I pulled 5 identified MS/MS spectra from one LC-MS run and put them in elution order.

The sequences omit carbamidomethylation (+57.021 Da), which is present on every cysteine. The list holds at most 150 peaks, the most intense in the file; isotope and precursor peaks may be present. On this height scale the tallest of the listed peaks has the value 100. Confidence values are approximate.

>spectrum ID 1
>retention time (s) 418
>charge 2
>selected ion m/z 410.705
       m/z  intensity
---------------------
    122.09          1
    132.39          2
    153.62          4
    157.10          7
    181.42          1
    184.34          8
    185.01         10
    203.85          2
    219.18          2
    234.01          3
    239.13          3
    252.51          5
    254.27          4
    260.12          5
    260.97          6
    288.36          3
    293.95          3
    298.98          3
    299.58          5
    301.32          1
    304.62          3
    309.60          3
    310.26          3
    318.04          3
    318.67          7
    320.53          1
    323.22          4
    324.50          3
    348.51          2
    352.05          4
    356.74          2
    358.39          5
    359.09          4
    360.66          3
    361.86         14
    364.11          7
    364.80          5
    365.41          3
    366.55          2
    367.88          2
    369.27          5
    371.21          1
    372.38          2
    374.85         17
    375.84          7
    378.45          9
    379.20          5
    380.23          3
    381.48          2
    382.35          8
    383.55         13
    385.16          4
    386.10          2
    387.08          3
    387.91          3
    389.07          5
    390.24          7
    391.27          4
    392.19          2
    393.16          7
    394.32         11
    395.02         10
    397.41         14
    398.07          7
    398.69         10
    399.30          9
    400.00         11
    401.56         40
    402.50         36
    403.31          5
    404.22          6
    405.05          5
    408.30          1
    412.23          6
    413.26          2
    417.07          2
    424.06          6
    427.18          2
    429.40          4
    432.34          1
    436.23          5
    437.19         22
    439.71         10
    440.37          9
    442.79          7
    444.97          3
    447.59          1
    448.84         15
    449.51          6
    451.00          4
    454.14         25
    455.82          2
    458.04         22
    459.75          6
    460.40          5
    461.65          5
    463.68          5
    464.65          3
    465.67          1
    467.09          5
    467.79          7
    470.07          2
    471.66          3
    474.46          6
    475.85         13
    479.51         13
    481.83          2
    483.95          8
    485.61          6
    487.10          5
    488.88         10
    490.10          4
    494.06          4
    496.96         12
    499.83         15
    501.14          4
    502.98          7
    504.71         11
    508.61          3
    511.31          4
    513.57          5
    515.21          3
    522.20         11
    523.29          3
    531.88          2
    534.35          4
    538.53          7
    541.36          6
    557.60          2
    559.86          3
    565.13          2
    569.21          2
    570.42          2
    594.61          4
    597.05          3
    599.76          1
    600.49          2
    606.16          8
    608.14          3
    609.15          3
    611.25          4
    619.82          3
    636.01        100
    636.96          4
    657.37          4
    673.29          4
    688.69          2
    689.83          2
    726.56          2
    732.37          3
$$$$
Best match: AINCGASK
Assignment confidence: 85%
Alternative assignments: none
Cleavages seen: 4 of 7
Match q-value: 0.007
Organism: Trichococcus patagoniensis
Measured neutral mass: 819.395 Da
Interpreted peaks: 234.01 = y2 +SK | 361.86 = y4 +GA | 522.20 = y5 +C | 636.01 = y6 +N | 185.01 = b2 +AI | 298.98 = b3 +N | 401.56 = precursor-H2O++ | 523.29 = y5 iso1 | 636.96 = y6 iso1

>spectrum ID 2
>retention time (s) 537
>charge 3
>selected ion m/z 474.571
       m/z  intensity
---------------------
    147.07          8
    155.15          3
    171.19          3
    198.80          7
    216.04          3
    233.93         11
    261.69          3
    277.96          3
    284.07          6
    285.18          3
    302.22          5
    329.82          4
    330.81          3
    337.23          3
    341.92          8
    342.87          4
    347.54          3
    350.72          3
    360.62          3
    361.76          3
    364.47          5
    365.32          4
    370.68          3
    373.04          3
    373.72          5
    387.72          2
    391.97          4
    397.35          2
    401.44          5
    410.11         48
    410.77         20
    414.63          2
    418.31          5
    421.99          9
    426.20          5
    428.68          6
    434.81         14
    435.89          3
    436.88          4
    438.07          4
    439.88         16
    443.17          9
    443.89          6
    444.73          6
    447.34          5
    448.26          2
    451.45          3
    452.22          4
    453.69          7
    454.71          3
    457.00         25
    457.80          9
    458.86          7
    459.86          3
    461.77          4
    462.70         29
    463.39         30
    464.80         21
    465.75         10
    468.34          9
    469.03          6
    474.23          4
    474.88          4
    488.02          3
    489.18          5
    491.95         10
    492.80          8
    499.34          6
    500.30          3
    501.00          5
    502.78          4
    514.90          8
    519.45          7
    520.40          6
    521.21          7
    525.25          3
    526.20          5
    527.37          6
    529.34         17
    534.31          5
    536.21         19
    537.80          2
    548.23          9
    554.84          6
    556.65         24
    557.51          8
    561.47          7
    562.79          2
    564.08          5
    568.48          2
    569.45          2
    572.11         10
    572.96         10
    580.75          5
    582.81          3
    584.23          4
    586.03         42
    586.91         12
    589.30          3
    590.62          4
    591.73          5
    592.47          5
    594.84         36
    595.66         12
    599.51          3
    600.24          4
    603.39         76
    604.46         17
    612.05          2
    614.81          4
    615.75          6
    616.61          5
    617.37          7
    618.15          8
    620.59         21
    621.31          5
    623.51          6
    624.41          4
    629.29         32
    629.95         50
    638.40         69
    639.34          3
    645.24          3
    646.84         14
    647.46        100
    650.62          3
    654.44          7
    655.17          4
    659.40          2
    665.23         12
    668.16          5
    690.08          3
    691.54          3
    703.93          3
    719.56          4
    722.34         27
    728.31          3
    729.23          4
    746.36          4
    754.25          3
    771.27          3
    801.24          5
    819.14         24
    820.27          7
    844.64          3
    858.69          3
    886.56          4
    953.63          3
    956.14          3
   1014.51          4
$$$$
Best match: NFRGKPGENGMSK
Assignment confidence: 99%
Alternative assignments: none
Cleavages seen: 9 of 12
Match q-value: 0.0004
Organism: Trichococcus patagoniensis
Measured neutral mass: 1420.691 Da
Interpreted peaks: 147.07 = y1 +K | 421.99 = y4 +GMS | 536.21 = y5 +N | 665.23 = y6 +E | 722.34 = y7 +G | 410.11 = y8++ +P | 418.31 = b3 +NFR | 603.39 = b5 +GK | 529.34 = b10++ | 594.84 = b11++ +M | 638.40 = b12++ +S | 341.92 = b6-H2O++ | 434.81 = b8-H2O++ | 491.95 = b9-H2O++ | 586.03 = b11-H2O++ | 629.29 = b12-H2O++ | 233.93 = y2 or a2 | 604.46 = b5 iso1

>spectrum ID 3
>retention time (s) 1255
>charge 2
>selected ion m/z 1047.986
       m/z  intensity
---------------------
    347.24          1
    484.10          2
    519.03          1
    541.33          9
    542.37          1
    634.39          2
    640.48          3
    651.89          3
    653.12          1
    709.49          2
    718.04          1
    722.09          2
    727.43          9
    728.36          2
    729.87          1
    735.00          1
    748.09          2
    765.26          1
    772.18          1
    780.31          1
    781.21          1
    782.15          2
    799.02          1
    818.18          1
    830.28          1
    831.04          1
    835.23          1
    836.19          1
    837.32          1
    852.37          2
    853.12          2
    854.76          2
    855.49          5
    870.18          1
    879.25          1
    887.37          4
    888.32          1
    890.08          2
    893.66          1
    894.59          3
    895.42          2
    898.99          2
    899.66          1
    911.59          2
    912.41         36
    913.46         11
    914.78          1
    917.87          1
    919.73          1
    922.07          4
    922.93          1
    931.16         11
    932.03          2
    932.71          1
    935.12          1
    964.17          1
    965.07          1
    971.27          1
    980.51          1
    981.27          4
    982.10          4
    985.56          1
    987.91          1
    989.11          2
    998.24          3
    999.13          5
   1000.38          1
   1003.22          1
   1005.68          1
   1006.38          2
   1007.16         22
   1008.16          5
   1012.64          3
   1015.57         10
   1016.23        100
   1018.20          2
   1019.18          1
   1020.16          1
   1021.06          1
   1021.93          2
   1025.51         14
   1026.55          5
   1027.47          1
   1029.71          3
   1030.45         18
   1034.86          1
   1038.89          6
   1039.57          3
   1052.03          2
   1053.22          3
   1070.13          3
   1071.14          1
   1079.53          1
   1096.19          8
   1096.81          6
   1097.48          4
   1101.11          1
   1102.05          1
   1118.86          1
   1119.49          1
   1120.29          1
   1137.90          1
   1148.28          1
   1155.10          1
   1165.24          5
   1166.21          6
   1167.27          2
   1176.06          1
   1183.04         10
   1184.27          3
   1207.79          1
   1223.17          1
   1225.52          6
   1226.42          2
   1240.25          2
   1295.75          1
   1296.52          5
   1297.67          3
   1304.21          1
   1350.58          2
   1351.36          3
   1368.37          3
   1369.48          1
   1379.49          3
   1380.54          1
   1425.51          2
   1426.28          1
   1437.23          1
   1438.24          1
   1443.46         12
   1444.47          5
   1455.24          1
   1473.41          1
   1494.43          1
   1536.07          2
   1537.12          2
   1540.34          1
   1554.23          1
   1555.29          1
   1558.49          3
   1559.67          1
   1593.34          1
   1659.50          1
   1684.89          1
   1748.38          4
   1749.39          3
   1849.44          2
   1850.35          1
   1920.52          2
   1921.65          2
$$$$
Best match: AYSNTDM[Oxidation]AEAIGQSVGHTAR
Assignment confidence: 99%
Alternative assignments: none
Cleavages seen: 14 of 19
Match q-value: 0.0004
Organism: Trichococcus patagoniensis
Measured neutral mass: 2093.957 Da
Interpreted peaks: 541.33 = y5 | 640.48 = y6 +V | 727.43 = y7 +S | 855.49 = y8 +Q | 912.41 = y9 +G | 1025.51 = y10 +I | 1225.52 = y12 +EA | 1296.52 = y13 +A | 1443.46 = y14 +M[Oxidation] | 1558.49 = y15 +D | 887.37 = y17++ +NT | 931.16 = y18++ +S | 1012.64 = y19++ +Y | 999.13 = b9 | 1368.37 = b13 | 981.27 = b9-H2O | 1053.22 = b10-NH3 | 1351.36 = b13-NH3 | 1038.89 = precursor-H2O++ | 542.37 = y5 iso1 | 728.36 = y7 iso1 | 913.46 = y9 iso1 | 1026.55 = y10 iso1 | 1226.42 = y12 iso1 | 1297.67 = y13 iso1 | 1369.48 = b13 iso1 | 1444.47 = y14 iso1 | 1559.67 = y15 iso1

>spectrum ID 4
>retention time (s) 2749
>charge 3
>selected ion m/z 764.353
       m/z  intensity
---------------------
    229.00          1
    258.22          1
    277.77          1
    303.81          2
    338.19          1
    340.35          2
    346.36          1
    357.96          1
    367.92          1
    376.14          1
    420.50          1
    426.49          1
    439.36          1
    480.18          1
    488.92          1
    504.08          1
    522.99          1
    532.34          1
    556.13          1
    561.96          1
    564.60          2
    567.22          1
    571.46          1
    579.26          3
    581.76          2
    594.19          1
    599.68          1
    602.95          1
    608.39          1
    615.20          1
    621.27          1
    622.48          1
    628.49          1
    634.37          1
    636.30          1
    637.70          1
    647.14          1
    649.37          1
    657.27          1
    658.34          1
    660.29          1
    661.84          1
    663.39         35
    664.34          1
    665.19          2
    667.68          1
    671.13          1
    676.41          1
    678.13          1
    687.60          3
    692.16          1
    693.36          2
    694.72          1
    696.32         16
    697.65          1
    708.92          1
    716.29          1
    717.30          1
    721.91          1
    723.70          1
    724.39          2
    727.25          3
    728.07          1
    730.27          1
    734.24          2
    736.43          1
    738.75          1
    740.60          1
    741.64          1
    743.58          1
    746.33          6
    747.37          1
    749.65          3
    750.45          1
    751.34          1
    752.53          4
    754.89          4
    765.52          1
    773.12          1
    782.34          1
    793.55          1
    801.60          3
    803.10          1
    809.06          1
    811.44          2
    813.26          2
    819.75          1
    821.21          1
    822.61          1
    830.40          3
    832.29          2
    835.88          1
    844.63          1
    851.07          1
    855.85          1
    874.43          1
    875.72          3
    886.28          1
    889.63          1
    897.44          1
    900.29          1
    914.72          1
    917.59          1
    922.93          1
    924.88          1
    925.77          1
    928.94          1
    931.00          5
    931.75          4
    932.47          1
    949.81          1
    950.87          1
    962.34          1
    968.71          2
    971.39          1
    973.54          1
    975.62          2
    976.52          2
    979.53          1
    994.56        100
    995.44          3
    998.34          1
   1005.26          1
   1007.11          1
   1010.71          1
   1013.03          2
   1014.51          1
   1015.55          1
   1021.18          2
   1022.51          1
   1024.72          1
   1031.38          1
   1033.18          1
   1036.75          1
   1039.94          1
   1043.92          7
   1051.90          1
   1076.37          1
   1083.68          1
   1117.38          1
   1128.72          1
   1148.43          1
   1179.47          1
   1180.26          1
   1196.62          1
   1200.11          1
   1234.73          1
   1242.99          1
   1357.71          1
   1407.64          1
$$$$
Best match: GFVPASMVEDHFVEDFSSYK
Assignment confidence: 90%
Alternative assignments: none
Cleavages seen: 5 of 19
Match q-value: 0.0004
Organism: Trichococcus patagoniensis
Measured neutral mass: 2290.037 Da
Interpreted peaks: 746.33 = y6 | 687.60 = y11++ | 801.60 = y13++ +VE | 994.56 = y17++ | 663.39 = y17+++ | 1043.92 = y18++ +V | 696.32 = y18+++ | 747.37 = y6 iso1

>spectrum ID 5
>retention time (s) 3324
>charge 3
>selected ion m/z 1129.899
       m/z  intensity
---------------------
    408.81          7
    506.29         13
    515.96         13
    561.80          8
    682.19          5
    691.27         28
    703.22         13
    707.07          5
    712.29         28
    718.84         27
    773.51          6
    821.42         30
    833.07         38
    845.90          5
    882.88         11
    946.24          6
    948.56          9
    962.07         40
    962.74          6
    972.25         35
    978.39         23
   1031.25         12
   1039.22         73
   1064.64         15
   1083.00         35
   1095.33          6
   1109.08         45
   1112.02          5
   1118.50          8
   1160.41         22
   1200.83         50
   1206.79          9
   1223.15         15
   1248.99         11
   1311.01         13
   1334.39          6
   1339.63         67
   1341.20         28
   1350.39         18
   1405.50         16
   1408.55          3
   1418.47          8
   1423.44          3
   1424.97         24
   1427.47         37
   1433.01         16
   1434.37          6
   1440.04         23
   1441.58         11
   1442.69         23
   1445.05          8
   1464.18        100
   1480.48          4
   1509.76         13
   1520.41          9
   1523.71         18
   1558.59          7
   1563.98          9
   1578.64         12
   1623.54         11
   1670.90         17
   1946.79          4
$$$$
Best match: QPQVGNTIEDQVVENLSLISSEEGDSLPAYR
Assignment confidence: 90%
Alternative assignments: none
Cleavages seen: 7 of 30
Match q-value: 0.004
Organism: Trichococcus patagoniensis
Measured neutral mass: 3386.675 Da
Interpreted peaks: 506.29 = y4 | 821.42 = y7 +DSL | 1423.44 = y13 | 712.29 = y13++ | 1623.54 = y15 +SL | 1440.04 = y26++ | 1408.55 = b13 | 882.88 = b16++ +ENL | 1083.00 = b20++ | 1441.58 = b27++ | 1118.50 = y10-H2O | 1064.64 = b10-H2O | 1433.01 = b27-H2O++ | 1509.76 = a14

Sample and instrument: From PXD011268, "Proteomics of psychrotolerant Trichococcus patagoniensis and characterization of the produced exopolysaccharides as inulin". Taxon: Trichococcus patagoniensis. Recorded for this sample: strain: DSM 18806T; material: cells; treatment: growth at 0 °C; extract: French press lysate, in-gel tryptic digest; fraction: gel slice b. The enzyme used for digestion was trypsin. Spectra were recorded on LTQ Orbitrap using CID fragmentation. The fragment scans are low resolution (about ±0.5 m/z).